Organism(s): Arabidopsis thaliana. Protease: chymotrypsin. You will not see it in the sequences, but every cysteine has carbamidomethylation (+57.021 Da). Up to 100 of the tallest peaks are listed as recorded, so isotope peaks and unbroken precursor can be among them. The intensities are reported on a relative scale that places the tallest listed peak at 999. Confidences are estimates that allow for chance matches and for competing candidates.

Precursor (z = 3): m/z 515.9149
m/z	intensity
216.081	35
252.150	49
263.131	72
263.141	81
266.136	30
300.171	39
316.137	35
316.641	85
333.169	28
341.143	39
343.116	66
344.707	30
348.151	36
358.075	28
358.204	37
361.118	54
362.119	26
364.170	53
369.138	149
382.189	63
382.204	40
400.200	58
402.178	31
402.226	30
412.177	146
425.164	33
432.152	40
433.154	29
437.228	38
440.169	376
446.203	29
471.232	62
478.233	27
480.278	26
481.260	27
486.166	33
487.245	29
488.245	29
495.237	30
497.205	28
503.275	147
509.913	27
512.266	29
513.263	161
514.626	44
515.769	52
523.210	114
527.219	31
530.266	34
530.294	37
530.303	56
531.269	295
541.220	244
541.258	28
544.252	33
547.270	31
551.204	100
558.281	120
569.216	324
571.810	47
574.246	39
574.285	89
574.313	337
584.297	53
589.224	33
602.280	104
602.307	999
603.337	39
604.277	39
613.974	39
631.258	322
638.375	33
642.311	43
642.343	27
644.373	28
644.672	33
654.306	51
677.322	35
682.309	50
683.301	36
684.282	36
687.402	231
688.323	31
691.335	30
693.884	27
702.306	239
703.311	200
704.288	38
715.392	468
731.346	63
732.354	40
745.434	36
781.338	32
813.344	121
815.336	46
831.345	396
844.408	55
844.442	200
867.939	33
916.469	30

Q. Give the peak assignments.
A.
y2: 263.141
b4 2+: 266.136
y5 2+: 316.137
b6 2+: 358.204
EAC internal: 361.118
EAC internal 13C: 362.119
y3-H2O: 382.189
y3: 400.200
a3: 402.226
EACA internal: 432.152
ACAH internal: 440.169
y4: 471.232
a4: 503.275
precursor-H2O 3+: 509.913
b4-H2O: 513.263
b4: 531.269
a5: 574.313
b5-H2O: 584.297
b5: 602.307
y5: 631.258
b11 2+: 642.311
b12-NH3 2+: 682.309
a6: 687.402
y6: 702.306
y6 13C: 703.311
b6: 715.392
y7-H2O: 813.344
y7: 831.345
b7: 844.442

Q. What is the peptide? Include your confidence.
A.
- LRCTALEACAHPF, probability 99%

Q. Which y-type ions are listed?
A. y2, y3, y4, y5, y6 and y7.